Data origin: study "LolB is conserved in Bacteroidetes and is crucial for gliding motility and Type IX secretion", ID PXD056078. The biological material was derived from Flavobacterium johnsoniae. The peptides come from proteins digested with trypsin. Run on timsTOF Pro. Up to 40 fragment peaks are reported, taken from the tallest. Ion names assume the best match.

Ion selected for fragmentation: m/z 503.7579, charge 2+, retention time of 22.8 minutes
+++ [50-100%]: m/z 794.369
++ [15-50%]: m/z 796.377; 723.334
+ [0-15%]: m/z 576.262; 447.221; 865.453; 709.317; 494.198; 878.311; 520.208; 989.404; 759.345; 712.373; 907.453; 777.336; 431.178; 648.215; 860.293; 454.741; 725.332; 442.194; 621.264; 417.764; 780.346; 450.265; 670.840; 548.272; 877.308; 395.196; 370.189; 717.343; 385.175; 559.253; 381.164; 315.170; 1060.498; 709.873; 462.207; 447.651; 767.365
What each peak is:
y3-H2O+ 315.17
y4+ 447.22
internal-FENE 520.21
y5+ 576.26
y6+ 723.33
y7-NH3+ 777.34
y7+ 794.37
y8+ 907.45
Top hit: VIAFENEGK (0.90)
Theoretical neutral mass: 1005.5131 Da | Error: -11.8 ppm | Share of listed intensity explained: 55% | Cleavages seen: 5 of 8 | Source protein: Alpha-2-macroglobulin family protein (SAMN05444388_103406, A0A1M5LCA2)